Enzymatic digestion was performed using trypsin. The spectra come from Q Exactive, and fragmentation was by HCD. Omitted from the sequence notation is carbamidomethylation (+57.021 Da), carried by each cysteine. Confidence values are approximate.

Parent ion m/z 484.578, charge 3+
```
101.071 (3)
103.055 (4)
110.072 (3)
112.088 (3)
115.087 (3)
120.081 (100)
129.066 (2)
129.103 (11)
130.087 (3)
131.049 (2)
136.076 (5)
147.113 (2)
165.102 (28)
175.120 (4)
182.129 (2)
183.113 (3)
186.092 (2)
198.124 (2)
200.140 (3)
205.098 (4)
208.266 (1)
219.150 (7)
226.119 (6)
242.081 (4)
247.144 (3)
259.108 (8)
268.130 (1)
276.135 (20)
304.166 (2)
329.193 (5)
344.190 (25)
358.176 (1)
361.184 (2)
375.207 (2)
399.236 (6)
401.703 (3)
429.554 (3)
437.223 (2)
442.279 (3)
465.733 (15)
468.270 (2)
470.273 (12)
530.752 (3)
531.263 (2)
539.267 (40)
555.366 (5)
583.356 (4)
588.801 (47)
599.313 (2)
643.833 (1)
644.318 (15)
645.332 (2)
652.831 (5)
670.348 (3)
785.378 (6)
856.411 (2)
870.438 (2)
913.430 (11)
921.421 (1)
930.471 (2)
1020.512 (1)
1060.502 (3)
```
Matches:
- FQVFGADAMRGPR	0.99
Bond coverage: 9 of 12
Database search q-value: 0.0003
Order taken from the database: A8-R10, G11-P12
Fragment annotation:
120.081	imm. F
588.801	y11^2+
539.267	y10^2+
165.102	y3^2+
344.190	y6^2+
276.135	b2
465.733	y9^2+
644.318	y12-NH3^2+
913.430	y9-NH3
259.108	b2-NH3
219.150	int(VF-CO)
785.378	y7-NH3
652.831	y12^2+
329.193	y3
175.120	y1
205.098	int(FG)
670.348	y6-NH3
530.752	y10-NH3^2+
1060.502	y10-NH3
247.144	int(VF)
401.703	y7^2+
101.071	imm. Q
112.088	imm. R-NH3
856.411	y8-NH3
437.223	y8^2+
599.313	y5-NH3
468.270	y4-NH3
304.166	int(VFG)
129.066	int(GA)
375.207	b3
358.176	b3-NH3